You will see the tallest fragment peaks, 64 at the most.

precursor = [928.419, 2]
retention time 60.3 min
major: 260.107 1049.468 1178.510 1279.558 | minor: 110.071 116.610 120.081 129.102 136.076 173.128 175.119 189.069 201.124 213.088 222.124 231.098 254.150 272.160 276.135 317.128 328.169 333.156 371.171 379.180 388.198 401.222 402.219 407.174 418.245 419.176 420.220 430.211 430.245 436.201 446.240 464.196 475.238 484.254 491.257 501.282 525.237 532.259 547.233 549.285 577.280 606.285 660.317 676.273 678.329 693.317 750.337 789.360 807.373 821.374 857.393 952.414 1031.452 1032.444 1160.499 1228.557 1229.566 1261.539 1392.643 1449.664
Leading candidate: MGAFGLTEPMAGSDASGTR
Conf.: 99%
Monoisotopic mass: 1854.8240 Da | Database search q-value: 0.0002
Fragment annotation:
120.081	immonium F
175.119	y1
189.069	b2
213.088	internal TE-18
231.098	internal TE
254.150	internal GLT-18
260.107	b3
272.160	internal GLT
276.135	internal GAF
333.156	internal GAFG
379.180	a4
407.174	b4
420.220	y4
436.201	a5
464.196	b5
491.257	y5
525.237	y11^2
549.285	a6
577.280	b6
606.285	y6
660.317	b7-18
678.329	b7
693.317	y7
750.337	y8
789.360	b8-18
807.373	b8
821.374	y9
952.414	y10
1031.452	y11-18
1032.444	y11-17
1049.468	y11
1160.499	y12-18
1178.510	y12
1261.539	y13-18
1279.558	y13
1392.643	y14
1449.664	y15

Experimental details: Digestion: trypsin. The fragmentation method was HCD, and the measurements were made on Orbitrap Exploris 480.